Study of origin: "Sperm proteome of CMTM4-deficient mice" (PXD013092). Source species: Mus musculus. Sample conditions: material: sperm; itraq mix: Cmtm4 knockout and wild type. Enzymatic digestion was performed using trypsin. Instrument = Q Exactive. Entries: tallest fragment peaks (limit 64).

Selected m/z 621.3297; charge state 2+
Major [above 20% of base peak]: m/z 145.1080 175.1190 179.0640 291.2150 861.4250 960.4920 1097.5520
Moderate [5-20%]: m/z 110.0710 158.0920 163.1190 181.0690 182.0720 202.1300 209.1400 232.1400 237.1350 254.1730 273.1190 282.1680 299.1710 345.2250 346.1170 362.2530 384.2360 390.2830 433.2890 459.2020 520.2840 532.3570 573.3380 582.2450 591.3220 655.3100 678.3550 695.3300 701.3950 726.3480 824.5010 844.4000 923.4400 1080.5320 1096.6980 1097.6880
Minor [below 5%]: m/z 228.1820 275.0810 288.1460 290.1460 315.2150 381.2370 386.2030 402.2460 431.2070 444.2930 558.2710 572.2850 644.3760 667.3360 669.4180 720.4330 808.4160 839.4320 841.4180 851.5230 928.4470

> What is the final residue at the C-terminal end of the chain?
R, arginine.

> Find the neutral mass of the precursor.
The value is 1240.645 Da, the product of (m/z − 1.00728) and 2.

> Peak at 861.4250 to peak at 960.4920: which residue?
The residue matching the gap of 99.0670 is valine (V), residue mass 99.0684.

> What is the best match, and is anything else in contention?
[+144.1021]-HVC[+57.0215]GGALIDR (99%)

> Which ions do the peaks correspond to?
175.1190 (y1) | 290.1460 (y2) | 644.3760 (y6) | 701.3950 (y7) | 861.4250 (y8) | 960.4920 (y9) | 282.1680 (b1) | 381.2370 (b2) | 655.3100 (b5) | 726.3480 (b6) | 839.4320 (b7) | 158.0920 (y1-NH3) | 273.1190 (y2-NH3) | 386.2030 (y3-NH3) | 844.4000 (y8-NH3) | 254.1730 (a1) | 275.0810 (internal C[+57.0215]GG) | 299.1710 (internal GGAL) | 346.1170 (internal C[+57.0215]GGA) | 110.0710 (imm. H) | 145.1080 (cleaved tag)

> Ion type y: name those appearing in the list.
y1, y2, y6, y7, y8 and y9.

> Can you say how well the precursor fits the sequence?
Since the calculated m/z is 621.3307, the error works out to -1.6 ppm.

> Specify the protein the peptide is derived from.
Inactive serine protease 45 (Prss45, Q8K4I7), residues 73 to 82.

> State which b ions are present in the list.
b1, b2, b5, b6 and b7.